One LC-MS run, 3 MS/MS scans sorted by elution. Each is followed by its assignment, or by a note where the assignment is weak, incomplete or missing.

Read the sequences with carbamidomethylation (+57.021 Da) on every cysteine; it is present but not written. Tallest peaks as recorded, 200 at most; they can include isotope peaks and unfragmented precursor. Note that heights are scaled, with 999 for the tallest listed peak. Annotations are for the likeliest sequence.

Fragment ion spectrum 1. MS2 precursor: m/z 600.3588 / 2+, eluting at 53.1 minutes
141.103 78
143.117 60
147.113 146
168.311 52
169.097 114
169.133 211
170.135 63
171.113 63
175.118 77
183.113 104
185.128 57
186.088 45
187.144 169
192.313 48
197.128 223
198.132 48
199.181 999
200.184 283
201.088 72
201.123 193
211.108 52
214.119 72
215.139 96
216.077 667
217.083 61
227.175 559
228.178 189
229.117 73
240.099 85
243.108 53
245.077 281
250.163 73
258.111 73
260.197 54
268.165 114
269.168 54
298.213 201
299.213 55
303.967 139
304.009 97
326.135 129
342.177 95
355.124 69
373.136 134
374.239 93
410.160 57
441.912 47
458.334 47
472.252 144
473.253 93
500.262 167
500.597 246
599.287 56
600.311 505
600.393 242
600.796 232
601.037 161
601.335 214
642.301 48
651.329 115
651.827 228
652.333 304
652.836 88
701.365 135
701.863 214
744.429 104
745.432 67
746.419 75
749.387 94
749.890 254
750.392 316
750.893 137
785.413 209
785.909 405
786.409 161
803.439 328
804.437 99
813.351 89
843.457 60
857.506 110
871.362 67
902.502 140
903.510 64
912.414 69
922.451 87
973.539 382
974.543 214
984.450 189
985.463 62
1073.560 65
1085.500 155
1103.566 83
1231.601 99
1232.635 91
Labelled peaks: 175.118: y_1 +R, 746.419: y_7, 803.439: y_8 +G, 902.502: y_9 +V, 973.539: y_10 +A, 227.175: b_2 +IL, 298.213: b_3 +A, 785.413: y_8-18, 199.181: a_2, 200.184: a_2+i, 228.178: b_2+i, 299.213: b_3+i, 786.409: y_8-18+i, 804.437: y_8+i, 903.510: y_9+i, 974.543: y_10+i
Candidates, best first:
1. ILAVGTQTGALR (likely, 80%)

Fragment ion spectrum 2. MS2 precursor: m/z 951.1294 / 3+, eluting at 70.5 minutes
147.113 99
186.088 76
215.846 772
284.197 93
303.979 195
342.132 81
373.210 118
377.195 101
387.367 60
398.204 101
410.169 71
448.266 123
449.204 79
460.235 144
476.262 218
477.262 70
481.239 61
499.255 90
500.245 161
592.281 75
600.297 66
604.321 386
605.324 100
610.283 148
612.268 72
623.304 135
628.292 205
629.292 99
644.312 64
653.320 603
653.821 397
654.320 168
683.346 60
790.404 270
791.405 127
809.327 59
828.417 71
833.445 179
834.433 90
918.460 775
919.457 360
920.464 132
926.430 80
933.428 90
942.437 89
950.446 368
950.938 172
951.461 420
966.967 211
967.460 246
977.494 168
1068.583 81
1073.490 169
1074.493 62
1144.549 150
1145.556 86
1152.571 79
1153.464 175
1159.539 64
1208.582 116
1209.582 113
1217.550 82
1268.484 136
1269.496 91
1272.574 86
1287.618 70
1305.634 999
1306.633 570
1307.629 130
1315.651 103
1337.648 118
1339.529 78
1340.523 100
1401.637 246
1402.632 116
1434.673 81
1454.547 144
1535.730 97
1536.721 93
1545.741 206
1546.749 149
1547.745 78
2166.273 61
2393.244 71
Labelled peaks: nothing assigned
Candidates, best first: unknown
Seems to contain ions of: LGIYDADGDGDFDVDDAK [z=2] - 147.113: y_1, 284.197: b_3, 1153.464: y_11, 1268.484: y_12, 1339.529: y_13, 1454.547: y_14

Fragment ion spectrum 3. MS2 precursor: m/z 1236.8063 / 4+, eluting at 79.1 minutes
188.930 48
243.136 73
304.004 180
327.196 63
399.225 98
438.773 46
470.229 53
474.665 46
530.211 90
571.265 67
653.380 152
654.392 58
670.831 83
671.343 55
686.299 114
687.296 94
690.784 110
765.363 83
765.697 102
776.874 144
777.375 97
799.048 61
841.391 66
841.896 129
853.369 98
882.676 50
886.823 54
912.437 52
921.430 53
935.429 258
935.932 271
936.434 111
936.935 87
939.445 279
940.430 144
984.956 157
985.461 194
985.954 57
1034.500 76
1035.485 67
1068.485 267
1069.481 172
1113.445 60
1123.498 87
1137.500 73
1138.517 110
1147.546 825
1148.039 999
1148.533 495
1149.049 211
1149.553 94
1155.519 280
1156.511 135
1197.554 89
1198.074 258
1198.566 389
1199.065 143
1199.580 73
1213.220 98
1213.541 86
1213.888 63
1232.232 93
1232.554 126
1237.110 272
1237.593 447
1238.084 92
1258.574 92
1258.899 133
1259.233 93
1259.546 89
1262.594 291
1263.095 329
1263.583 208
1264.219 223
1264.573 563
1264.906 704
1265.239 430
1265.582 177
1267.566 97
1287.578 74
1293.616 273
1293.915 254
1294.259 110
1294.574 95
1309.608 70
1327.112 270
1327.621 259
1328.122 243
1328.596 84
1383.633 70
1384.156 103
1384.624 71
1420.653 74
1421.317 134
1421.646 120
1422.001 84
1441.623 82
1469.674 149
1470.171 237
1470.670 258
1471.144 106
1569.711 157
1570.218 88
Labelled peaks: nothing assigned
Candidates, best first: unassigned

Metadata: Source organism: Bos taurus. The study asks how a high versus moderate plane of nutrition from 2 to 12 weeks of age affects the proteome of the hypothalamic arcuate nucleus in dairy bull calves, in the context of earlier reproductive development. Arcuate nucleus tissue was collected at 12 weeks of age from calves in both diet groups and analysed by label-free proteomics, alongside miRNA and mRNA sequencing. Cleaved with trypsin. MS instrument: Q Exactive HF | fragmentation: HCD.